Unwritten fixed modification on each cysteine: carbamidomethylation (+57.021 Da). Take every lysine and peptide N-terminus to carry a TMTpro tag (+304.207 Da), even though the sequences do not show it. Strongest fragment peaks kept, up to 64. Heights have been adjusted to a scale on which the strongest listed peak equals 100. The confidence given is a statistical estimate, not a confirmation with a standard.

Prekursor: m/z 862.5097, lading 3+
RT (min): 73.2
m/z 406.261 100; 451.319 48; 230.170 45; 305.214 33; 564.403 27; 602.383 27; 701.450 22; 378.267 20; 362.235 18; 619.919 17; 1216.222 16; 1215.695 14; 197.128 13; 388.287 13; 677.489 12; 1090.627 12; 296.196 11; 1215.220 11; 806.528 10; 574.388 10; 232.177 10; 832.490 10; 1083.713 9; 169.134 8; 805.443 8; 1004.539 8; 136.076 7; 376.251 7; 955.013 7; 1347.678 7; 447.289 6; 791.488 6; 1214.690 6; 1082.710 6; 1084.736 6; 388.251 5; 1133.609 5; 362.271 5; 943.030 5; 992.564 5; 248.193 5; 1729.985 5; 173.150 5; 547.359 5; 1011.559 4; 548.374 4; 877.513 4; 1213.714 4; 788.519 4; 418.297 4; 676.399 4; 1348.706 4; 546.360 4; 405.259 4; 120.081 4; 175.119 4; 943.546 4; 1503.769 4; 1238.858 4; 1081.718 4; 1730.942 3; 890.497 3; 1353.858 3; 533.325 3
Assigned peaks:
y1 451.319
y2 564.403
y3 677.489
y4 806.528
y5 2+ 619.919
y6 1353.858
y8 2+ 791.488
y10 2+ 877.513
y11 2+ 943.030
y12 2+ 992.564
y14 2+ 1090.627
b1 406.261
b3 602.383
b4 701.450
b5 832.490
b7 1004.539
b10 1347.678
b11 2+ 890.497
b12 2+ 955.013
b13 2+ 1011.559
y4-H2O 788.519
a1 378.267
a3 574.388
internal-PV-CO 169.134
internal-PV 197.128
internal-PVV 296.196
intact tag 305.214
Interpretation: TPVVMGDEVDKEILK
Match probability: 99%
Theoretical neutral mass: 2584.4968 Da | Matched intensity: 61% | Bonds covered: 11 of 14 | Stretches of unproven order: P2-V3, G6-D7, E8-V9

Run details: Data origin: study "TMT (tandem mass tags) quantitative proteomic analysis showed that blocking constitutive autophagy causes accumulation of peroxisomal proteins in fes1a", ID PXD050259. The sample was taken from Arabidopsis thaliana. Experimental condition: material: seedlings; medium: MS solid medium. Digestion of the proteins employed trypsin. Spectra from Q Exactive HF, fragmentation method HCD.